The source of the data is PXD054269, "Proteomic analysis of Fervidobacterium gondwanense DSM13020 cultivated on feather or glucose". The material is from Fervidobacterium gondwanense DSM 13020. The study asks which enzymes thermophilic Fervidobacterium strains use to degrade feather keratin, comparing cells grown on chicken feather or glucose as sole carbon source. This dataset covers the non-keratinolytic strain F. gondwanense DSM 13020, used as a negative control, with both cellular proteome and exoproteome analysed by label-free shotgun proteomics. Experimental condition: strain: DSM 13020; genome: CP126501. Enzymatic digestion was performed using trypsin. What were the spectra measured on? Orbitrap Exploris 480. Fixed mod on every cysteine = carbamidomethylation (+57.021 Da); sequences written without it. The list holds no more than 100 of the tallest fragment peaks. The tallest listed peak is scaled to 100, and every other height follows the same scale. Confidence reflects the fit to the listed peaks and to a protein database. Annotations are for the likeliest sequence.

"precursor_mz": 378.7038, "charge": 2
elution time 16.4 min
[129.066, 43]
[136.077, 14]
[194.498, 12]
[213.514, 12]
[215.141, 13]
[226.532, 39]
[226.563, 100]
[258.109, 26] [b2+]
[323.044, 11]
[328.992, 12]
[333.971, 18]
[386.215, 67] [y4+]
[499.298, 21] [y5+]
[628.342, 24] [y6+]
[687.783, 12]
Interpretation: QEIGGPR
How sure: low, 50%
Also possible: GAEIPNR, very low, 25%
Measured neutral mass: 755.393 Da